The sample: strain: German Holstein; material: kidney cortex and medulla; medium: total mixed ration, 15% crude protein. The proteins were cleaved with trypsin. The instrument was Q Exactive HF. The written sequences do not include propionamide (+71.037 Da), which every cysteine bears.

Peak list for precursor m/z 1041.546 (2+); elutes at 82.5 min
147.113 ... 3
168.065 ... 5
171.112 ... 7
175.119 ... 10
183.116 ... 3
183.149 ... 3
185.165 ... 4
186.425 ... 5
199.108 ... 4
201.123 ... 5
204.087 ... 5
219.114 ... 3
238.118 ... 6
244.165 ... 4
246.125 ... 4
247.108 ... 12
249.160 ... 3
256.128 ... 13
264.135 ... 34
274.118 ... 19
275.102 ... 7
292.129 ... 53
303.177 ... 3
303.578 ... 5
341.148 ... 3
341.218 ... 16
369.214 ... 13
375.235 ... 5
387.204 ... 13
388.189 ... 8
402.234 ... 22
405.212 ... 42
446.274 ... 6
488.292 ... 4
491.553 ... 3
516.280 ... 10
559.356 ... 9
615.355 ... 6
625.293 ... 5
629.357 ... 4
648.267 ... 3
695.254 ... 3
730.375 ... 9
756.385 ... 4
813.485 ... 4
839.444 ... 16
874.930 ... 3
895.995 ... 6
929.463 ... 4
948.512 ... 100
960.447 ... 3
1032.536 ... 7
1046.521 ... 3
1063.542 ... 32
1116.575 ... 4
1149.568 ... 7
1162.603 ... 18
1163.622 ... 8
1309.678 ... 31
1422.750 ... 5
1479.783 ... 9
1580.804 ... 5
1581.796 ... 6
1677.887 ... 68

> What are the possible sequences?
QYIPTGLFVDPYELASLR 99%

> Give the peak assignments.
175.119 y(1)+
375.235 y(3)+
446.274 y(4)+
559.356 y(5)+
948.512 y(8)+
1063.542 y(9)+
1162.603 y(10)+
1309.678 y(11)+
1422.750 y(12)+
1479.783 y(13)+
1677.887 y(15)+
839.444 y(15)++
895.995 y(16)++
292.129 b(2)+
405.212 b(3)+
1046.521 y(9)-NH3+
274.118 b(2)-H2O+
275.102 b(2)-NH3+
387.204 b(3)-H2O+
388.189 b(3)-NH3+
756.385 b(7)-NH3+
1116.575 b(10)-H2O+
264.135 a(2)+
1032.536 prec-H2O++
171.112 internal-GL
199.108 internal-PT
201.123 internal-SL
238.118 internal-PTG-H2O
256.128 internal-PTG
369.214 internal-IPTG
516.280 internal-PTGLF

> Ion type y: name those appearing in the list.
y1, y3, y4, y5, y8, y9, y10, y11, y12, y13, y15 and y16.

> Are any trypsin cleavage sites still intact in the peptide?
No, none.